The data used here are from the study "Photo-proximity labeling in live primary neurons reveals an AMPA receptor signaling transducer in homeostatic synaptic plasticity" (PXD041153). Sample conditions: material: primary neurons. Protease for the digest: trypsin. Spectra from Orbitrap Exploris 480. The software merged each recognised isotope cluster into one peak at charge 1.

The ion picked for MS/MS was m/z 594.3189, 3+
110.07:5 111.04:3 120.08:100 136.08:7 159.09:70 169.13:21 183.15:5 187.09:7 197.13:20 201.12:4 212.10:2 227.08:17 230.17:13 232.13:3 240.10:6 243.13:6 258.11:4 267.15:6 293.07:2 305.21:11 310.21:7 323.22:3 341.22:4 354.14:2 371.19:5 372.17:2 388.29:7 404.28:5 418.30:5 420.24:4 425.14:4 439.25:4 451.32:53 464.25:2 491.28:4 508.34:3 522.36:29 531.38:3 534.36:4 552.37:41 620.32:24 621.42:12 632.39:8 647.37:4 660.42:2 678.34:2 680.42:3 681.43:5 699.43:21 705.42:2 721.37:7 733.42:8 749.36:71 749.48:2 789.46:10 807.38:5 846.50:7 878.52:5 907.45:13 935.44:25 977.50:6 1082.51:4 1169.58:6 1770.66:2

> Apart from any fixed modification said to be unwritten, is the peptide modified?
Yes. To report: a TMTpro tag on the N-terminus and a TMTpro tag on K9.

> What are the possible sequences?
[TMTpro]-DAEEWFFTK[TMTpro] - 99%

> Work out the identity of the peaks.
120.08: imm. F, 159.09: imm. W, 305.21: intact tag, 341.22: y3-18^2+, 420.24: b1, 451.32: y1, 491.28: b2, 534.36: y2-18, 552.37: y2, 620.32: b3, 681.43: y3-18, 699.43: y3, 721.37: a4, 749.36: b4, 846.50: y4, 907.45: a5, 935.44: b5, 1082.51: b6

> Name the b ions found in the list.
b1, b2, b3, b4, b5 and b6.

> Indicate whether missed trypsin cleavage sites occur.
Zero.

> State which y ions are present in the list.
y1, y2, y3 and y4.

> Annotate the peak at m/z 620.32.
The peak at m/z 620.32 belongs to b3, i.e. the first 3 residues (DAE), charge 1+.